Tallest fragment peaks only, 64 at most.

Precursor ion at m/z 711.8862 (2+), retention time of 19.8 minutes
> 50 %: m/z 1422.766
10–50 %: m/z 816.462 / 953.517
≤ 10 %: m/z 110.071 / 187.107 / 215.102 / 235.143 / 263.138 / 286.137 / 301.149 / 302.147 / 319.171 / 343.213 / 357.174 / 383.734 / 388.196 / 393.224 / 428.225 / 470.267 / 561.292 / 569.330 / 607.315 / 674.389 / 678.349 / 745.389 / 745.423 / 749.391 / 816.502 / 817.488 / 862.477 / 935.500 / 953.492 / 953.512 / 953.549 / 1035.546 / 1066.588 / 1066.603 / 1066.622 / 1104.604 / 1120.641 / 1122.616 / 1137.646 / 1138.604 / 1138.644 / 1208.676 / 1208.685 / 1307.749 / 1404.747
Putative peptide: DVAALHAALLESGR (confident)
Precursor mass error: -3.4 ppm | Intensity explained: 81% | Bonds covered: 10 of 13
Assigned peaks: 110.071 is H immonium, 187.107 is a_2, 215.102 is b_2, 286.137 is b_3, 302.147 is y_3-17, 319.171 is y_3, 357.174 is b_4, 393.224 is internal-AALH, 470.267 is b_5, 561.292 is y_5, 569.330 is y_11(2+), 607.315 is b_6, 674.389 is y_6, 678.349 is b_7, 745.423 is y_7, 749.391 is b_8, 816.462 is y_8, 862.477 is b_9, 935.500 is y_9-18, 953.517 is y_9, 1066.603 is y_10, 1104.604 is b_11, 1120.641 is y_11-17, 1137.646 is y_11, 1208.676 is y_12, 1307.749 is y_13, 1422.766 is p

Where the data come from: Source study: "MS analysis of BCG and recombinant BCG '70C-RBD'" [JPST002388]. The study checks expression of a recombinant fusion protein (MPB70 C-terminal region with the SARS-CoV-2 spike receptor-binding domain) in Mycobacterium bovis BCG. Culture filtrate and cell lysate of parental BCG and recombinant BCG 70C-RBD were separated by SDS-PAGE, and bands near 40 and 60 kDa were analysed by LC-MS/MS. Experimental condition: organism: Mycobacterium bovis BCG; medium: Sauton medium; extract: SDS-PAGE gel band, in-gel trypsin digest. Proteolysis was carried out with trypsin. The instrument in this experiment was TripleTOF 5600.